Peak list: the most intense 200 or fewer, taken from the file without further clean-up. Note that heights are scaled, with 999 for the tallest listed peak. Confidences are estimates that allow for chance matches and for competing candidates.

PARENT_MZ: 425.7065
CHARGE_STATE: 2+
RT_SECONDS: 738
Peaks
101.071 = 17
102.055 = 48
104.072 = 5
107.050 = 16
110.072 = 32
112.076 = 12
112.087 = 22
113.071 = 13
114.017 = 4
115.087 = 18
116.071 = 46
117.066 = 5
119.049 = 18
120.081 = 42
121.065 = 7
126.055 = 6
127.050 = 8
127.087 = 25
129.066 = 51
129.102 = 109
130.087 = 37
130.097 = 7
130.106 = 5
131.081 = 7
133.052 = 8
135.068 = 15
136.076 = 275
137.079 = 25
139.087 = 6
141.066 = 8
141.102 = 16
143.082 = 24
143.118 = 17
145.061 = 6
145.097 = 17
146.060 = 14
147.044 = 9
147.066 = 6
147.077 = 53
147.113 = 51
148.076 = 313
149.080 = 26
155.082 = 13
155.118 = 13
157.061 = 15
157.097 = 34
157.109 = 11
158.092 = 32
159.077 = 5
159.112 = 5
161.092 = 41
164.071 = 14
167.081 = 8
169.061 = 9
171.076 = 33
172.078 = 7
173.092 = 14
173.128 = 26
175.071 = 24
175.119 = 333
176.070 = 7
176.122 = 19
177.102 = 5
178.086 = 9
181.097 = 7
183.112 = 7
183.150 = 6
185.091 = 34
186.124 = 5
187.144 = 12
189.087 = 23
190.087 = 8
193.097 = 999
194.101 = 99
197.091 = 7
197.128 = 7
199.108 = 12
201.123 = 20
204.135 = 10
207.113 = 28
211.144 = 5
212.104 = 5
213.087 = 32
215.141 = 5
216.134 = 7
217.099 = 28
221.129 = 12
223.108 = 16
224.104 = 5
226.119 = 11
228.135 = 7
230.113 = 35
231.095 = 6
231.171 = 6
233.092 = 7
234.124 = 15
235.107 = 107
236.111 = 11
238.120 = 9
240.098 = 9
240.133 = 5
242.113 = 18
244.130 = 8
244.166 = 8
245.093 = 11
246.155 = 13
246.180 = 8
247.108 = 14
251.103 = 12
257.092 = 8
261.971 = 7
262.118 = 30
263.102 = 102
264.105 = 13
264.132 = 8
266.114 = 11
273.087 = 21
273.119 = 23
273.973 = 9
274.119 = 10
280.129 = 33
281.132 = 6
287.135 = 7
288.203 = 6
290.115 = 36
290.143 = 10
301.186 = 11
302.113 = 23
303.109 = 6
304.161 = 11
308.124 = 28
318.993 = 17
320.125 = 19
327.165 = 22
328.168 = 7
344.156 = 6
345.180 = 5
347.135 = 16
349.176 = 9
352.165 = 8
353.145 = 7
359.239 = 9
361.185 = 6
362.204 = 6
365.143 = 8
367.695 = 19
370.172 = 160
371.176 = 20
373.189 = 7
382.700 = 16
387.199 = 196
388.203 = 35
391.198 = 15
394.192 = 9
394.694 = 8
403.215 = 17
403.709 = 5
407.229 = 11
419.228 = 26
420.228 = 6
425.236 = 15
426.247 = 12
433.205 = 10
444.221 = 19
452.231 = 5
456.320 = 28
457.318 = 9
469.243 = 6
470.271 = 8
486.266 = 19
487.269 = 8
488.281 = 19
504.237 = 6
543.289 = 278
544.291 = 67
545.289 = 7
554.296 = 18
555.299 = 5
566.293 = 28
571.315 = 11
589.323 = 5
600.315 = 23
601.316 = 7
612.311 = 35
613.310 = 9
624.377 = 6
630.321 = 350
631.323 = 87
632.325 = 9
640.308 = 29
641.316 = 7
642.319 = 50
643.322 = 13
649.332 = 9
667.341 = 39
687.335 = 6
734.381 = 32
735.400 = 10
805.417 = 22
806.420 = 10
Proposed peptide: no reliable match

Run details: Digestion protease: trypsin. Spectra from Q Exactive HF, fragmentation method HCD.